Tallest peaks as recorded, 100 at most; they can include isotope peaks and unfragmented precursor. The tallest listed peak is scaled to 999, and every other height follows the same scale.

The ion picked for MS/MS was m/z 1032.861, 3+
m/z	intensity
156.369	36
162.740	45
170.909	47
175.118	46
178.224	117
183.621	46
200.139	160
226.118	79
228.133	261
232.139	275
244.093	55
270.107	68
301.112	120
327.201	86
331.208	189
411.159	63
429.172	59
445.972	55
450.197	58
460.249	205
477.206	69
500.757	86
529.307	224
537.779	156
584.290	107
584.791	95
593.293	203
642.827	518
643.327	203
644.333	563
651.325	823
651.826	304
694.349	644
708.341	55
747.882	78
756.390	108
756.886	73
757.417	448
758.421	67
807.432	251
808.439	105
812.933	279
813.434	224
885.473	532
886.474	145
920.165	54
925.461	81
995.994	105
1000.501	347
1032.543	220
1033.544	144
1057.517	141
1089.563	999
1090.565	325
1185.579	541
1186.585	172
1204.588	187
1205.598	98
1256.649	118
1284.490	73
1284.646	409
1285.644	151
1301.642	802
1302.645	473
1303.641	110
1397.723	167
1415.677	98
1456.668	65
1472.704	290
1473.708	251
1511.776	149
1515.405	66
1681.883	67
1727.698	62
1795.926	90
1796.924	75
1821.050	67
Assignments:
* 175.118 = y1 +R
* 232.139 = y2 +G
* 331.208 = y3 +V
* 460.249 = y4 +E
* 694.349 = y6 +SF
* 807.432 = y7 +L
* 1089.563 = y10 +GPQ
* 1204.588 = y11 +D
* 1301.642 = y12 +P
* 651.325 = y12^2+
* 1415.677 = y13 +N
* 708.341 = y13^2+
* 1472.704 = y14 +G
* 529.307 = b5
* 644.333 = b6 +D
* 757.417 = b7 +L
* 885.473 = b8 +Q
* 1000.501 = b9 +D
* 500.757 = b9^2+
* 1057.517 = b10 +G
* 1185.579 = b11 +Q
* 593.293 = b11^2+
* 1284.646 = b12 +V
* 642.827 = b12^2+
* 1397.723 = b13 +L
* 1511.776 = b14 +N
* 756.390 = b14^2+
* 812.933 = b15^2+ +I
* 1681.883 = b16 +G
* 1795.926 = b17 +N
* 584.290 = b11-H2O^2+
* 747.882 = b14-NH3^2+
* 995.994 = b19-NH3^2+
* 1256.649 = a12
* 200.139 = internal-QV-CO
* 226.118 = internal-PQ
* 228.133 = internal-QV
* 244.093 = internal-QD
* 270.107 = internal-PDG
* 301.112 = internal-QDG
* 327.201 = internal-VLN
* 429.172 = internal-QDGQ
* 584.791 = b11-H2O^2+ 13C
* 643.327 = b12^2+ 13C
* 651.826 = y12^2+ 13C
* 756.886 = b14^2+ 13C
* 758.421 = b7 13C
* 808.439 = y7 13C
* 813.434 = b15^2+ 13C
* 886.474 = b8 13C
* 1090.565 = y10 13C
* 1186.585 = b11 13C
* 1205.598 = y11 13C
* 1285.644 = b12 13C
* 1302.645 = y12 13C
* 1303.641 = y12 13C2
* 1473.708 = y14 13C
* 1796.924 = b17 13C
Peptide candidates: {"RVSSVDLQDGQVLNIGNPDGPQLSFEVGR": "almost certain, 99%"}
Formula: C132H214N40O46
Cleavages seen: 21 of 28
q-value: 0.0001
Observed mass: 3095.561 Da
Order not shown by the fragments: R1-V5, G20-Q22, S24-F25

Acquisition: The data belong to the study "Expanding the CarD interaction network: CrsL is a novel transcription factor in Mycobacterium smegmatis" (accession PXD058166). Species of origin: Mycolicibacterium smegmatis. FLAG pull-downs were used to find interaction partners of the essential transcription factor CarD and of ApeB in Mycobacterium smegmatis. Eluates from CarD-FLAG, ApeB-FLAG and untagged wild-type strains were analysed at exponential and stationary growth phase, one run each. Conditions of this sample: material: cells; genotype: ApeB-FLAG; treatment: anhydrotetracycline induction; dose: 10 ng/mL anhydrotetracycline; time: stationary phase (24 h); medium: Middlebrook 7H9 with 0.2% glycerol and 0.05% Tween 80; extract: anti-FLAG immunoprecipitation eluate. Cleaved with trypsin. Setup: Orbitrap Fusion Lumos, HCD.